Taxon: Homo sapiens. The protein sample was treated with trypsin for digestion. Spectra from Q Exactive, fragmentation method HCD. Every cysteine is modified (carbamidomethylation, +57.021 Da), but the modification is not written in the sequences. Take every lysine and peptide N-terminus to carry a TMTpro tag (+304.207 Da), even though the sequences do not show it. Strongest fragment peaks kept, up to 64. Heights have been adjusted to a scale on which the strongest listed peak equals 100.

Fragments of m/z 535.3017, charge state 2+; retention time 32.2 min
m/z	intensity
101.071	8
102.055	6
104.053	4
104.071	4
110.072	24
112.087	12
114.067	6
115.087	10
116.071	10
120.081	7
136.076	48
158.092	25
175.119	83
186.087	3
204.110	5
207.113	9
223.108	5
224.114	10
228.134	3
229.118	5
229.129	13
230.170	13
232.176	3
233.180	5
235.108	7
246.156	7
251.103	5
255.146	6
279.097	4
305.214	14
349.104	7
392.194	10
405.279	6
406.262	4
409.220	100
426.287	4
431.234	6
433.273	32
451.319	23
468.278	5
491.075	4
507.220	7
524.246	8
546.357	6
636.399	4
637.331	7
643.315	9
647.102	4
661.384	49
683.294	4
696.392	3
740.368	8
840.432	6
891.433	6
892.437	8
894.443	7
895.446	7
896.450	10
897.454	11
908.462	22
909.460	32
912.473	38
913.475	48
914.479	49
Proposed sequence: ALGDYAR, 0.55; else AGLDYAR, 0.25
The order of two neighbouring residues is in doubt.
Measured neutral mass: 1068.589 Da
Assigned peaks (top candidate): {"imm R-NH3": 112.087, "imm Y": 136.076, "y1-NH3": 158.092, "y1": 175.119, "y2-NH3": 229.129, "y2": 246.156, "intact tag": 305.214, "y3-NH3": 392.194, "y3": 409.220, "y4-NH3": 507.220, "y4": 524.246, "b3": 546.357, "b4": 661.384}